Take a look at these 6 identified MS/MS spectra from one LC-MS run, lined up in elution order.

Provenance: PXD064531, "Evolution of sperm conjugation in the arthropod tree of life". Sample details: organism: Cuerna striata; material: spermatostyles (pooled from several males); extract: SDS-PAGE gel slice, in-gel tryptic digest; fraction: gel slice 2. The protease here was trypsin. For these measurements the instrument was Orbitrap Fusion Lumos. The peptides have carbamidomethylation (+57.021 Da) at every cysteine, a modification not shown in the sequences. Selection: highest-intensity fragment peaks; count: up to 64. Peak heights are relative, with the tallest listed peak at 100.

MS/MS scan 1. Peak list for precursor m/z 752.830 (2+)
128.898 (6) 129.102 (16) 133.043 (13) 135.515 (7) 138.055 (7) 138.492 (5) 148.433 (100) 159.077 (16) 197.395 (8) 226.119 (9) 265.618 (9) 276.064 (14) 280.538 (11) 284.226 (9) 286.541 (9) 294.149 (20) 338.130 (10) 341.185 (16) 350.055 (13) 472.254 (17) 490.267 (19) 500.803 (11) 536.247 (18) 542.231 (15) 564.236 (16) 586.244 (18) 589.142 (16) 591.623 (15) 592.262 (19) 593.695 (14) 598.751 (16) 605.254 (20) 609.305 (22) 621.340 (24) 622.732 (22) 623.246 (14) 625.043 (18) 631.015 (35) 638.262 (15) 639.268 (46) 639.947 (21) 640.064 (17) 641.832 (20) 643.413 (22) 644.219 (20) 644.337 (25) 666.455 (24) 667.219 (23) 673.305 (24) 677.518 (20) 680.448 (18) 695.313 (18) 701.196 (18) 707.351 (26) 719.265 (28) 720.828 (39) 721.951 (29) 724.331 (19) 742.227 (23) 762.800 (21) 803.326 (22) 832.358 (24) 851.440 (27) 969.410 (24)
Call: GECDKEIHNQM(ox)K (confidence 0.90)
Chemical formula: C59H97N19O23S2
Calculated monoisotopic mass: 1503.6446 Da
Bond coverage: 6 of 11
Measured neutral mass: 1503.645 Da
Peak assignments: 720.828: p-CH4SO^2+, 719.265: b6, 851.440: y7-CH4SO, 673.305: y5, 969.410: b8, 832.358: b7, 294.149: y2, 724.331: y11^2+, 536.247: y4, 472.254: y4-CH4SO, 129.102: y1-H2O, 159.077: a2, 542.231: b9^2+, 133.043: Imm-C(cam)

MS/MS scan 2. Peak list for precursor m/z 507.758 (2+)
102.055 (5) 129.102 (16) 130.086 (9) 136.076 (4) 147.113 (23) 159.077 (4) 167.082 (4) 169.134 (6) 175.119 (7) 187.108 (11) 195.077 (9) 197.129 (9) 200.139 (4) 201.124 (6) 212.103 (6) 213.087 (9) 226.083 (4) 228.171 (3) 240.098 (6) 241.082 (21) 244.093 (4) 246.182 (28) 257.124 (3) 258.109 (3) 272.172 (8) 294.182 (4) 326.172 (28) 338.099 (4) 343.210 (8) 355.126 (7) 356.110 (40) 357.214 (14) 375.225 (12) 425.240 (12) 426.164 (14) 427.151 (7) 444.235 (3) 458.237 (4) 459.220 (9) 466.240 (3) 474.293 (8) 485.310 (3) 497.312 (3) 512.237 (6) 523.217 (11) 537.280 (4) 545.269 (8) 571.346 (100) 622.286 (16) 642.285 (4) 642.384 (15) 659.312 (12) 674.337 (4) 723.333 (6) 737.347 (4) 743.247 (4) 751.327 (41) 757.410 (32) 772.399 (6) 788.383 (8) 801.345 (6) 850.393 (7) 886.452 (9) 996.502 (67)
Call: QEDAPVEVK (confidence 0.99)
Chemical formula: C43H71N11O17
Calculated monoisotopic mass: 1013.5029 Da
Bond coverage: 8 of 8
Measured neutral mass: 1013.501 Da
Peak assignments: 571.346: y5, 751.327: b7-H2O, 356.110: b3-NH3, 757.410: y7, 326.172: int PVE, 246.182: y2, 147.113: y1, 241.082: b2-NH3, 129.102: y1-H2O, 622.286: b6-H2O, 642.384: y6, 357.214: y3-H2O, 426.164: b4-H2O, 425.240: int PVEV, 375.225: y3, 523.217: b5-H2O, 130.086: y1-NH3, 197.129: int PV, 886.452: y8, 474.293: y4, 850.393: b8-H2O, 427.151: b4-NH3, 355.126: b3-H2O, 169.134: int PV-CO, 240.098: b2-H2O, 102.055: Imm-E, 228.171: y2-H2O, 258.109: b2

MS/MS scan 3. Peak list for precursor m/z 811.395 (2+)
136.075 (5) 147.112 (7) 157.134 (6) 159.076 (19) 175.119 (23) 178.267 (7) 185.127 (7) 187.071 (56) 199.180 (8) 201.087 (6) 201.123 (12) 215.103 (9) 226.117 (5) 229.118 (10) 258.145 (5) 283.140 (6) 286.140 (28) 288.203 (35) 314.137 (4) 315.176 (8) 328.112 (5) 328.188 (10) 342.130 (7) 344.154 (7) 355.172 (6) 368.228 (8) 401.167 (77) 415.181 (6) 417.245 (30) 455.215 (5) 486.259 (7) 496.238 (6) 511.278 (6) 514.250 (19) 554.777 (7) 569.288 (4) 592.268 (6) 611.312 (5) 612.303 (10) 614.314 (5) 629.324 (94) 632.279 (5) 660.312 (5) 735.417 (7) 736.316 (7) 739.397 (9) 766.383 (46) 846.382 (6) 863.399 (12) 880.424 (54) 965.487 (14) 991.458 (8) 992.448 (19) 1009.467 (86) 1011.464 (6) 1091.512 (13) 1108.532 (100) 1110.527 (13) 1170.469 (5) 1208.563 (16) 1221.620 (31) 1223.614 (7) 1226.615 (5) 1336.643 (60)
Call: DAVDIVENHPDEIR (confidence 0.99)
Chemical formula: C68H108N20O26
Calculated monoisotopic mass: 1620.7744 Da
Bond coverage: 11 of 13
Measured neutral mass: 1620.775 Da
Peak assignments: 1108.532: y9, 629.324: y5, 1009.467: y8, 401.167: b4, 1336.643: y11, 187.071: b2, 880.424: y7, 766.383: y6, 288.203: y2, 1221.620: y10, 417.245: y3, 286.140: b3, 175.119: y1, 159.076: a2, 992.448: y8-NH3, 514.250: b5, 1091.512: y9-NH3, 201.123: int DI-CO, 863.399: y7-NH3, 229.118: int DI, 328.188: int VDI, 612.303: y5-NH3, 215.103: int VD, 991.458: y8-H2O, 554.777: y9^2+, 342.130: int PDE, 486.259: a5, 496.238: b5-H2O, 611.312: y10^2+, 258.145: a3, 455.215: int PDEI, 660.312: y11-NH3^2+

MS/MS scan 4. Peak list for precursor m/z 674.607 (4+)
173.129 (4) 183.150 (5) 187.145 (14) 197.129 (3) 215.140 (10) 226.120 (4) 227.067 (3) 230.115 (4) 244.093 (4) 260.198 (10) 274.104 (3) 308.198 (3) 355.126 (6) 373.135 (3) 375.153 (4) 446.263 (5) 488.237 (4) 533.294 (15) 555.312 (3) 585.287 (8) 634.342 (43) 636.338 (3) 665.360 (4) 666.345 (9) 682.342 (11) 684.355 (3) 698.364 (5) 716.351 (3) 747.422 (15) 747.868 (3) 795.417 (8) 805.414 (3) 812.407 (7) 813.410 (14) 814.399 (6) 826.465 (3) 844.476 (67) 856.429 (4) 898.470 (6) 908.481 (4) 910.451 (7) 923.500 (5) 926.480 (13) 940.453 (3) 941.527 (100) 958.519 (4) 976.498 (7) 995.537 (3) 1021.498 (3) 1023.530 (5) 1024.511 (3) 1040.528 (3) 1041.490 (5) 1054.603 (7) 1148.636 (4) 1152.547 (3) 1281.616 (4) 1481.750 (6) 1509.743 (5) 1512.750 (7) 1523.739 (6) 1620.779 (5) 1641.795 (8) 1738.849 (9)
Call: LTQDENKPIDTKEELPPITSGELK (confidence 0.90)
Chemical formula: C117H195N29O43
Calculated monoisotopic mass: 2694.3964 Da
Bond coverage: 10 of 23
Measured neutral mass: 2694.399 Da
Peak assignments: 941.527: y9, 844.476: y8, 634.342: y6, 533.294: y5, 747.422: y7, 187.145: a2, 926.480: b16^2+, 260.198: y2, 215.140: b2, 585.287: int PITSGE, 1641.795: b14, 812.407: b14-H2O^2+, 1054.603: y10, 1512.750: b13, 355.126: int QDE-H2O, 446.263: y4, 375.153: int TSGE, 244.093: int QD, 230.115: int TQ, 488.237: int TKEE, 684.355: int PIDTKE, 308.198: int LPP, 826.465: y8-H2O, 274.104: int SGE, 373.135: int QDE, 197.129: b2-H2O, 555.312: int PIDTK, 747.868: b13-H2O^2+

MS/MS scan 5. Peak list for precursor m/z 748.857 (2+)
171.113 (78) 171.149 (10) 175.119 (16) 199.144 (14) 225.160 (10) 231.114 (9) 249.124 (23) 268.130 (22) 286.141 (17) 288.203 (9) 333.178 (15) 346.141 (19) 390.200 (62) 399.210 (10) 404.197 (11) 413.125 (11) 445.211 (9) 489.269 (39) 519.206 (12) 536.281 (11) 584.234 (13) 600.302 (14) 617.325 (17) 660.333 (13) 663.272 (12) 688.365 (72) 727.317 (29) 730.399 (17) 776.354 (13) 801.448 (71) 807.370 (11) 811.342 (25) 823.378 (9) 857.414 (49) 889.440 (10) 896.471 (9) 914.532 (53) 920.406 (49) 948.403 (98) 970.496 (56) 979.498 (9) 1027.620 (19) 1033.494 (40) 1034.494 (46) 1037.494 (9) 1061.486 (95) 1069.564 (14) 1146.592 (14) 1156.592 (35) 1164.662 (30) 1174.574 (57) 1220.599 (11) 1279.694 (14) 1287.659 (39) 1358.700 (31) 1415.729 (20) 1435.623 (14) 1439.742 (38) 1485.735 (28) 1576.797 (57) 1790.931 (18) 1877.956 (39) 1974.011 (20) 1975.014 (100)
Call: EFSVLNM(ox)ENEIR (confidence 0.90)
Chemical formula: C63H101N17O23S
Calculated monoisotopic mass: 1495.6977 Da
Bond coverage: 6 of 11
Measured neutral mass: 1495.699 Da
Peak assignments: 970.496: y8-CH4SO, 857.414: y7-CH4SO, 1034.494: y8, 1156.592: y10-CH4SO, 249.124: a2, 346.141: b3-H2O, 175.119: y1, 1069.564: y9-CH4SO, 660.333: y5, 1220.599: y10, 807.370: y6, 288.203: y2, 445.211: b4-H2O

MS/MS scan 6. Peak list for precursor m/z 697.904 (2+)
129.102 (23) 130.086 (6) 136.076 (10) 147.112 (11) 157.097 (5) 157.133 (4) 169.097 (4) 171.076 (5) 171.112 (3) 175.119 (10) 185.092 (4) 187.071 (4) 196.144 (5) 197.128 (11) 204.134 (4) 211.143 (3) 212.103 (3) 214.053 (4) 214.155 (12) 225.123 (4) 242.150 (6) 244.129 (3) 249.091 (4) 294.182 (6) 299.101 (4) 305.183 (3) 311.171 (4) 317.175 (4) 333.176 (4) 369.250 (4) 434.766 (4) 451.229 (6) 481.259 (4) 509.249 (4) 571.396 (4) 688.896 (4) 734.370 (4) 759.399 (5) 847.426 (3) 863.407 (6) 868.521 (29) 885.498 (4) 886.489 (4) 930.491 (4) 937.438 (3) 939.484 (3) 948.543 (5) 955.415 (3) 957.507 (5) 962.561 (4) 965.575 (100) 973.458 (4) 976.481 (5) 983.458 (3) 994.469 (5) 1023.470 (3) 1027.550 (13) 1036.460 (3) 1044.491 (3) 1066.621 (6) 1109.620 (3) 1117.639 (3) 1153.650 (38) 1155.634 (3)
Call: QLSTPPAELLGLR (confidence 0.99)
Chemical formula: C62H107N17O19
Calculated monoisotopic mass: 1393.7929 Da
Bond coverage: 6 of 12
Measured neutral mass: 1393.793 Da
Peak assignments: 965.575: y9, 1153.650: y11, 868.521: y8, 214.155: a2, 175.119: y1, 1066.621: y10, 242.150: b2, 948.543: y9-NH3, 571.396: y5, 688.896: p-H2O^2+, 225.123: b2-NH3, 169.097: int PA, 434.766: y8^2+, 311.171: b3-H2O, 171.112: int LG